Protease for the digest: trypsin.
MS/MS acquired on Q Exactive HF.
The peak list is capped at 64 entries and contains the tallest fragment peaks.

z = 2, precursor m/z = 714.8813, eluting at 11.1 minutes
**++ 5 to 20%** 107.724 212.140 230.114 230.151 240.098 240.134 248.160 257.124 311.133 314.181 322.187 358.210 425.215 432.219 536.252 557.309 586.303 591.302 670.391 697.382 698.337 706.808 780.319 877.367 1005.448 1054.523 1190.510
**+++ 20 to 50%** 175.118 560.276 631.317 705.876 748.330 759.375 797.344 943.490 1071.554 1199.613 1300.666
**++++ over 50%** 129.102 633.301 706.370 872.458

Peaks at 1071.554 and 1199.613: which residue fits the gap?
Peak-to-peak difference 128.059; matches glutamine (Q), residue mass 128.059.

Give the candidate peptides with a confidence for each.
KTQQALQAQQER (confidence 99%)

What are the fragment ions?
- y1, 175.118
- y3, 432.219
- y4, 560.276
- y5, 631.317
- y6, 759.375
- y7, 872.458
- y8, 943.490
- y9, 1071.554
- y10, 1199.613
- y11, 1300.666
- b2, 230.151
- b3, 358.210
- b5, 557.309
- b6, 670.391
- y9-NH3, 1054.523
- y10-H2O 2+, 591.302
- b2-H2O, 212.140
- precursor-H2O 2+, 705.876
- precursor-NH3 2+, 706.370
- TQ internal, 230.114
- QQ internal, 257.124

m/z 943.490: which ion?
Identity of m/z 943.490: y8 - the last 8 residues (ALQAQQER), charge 1+.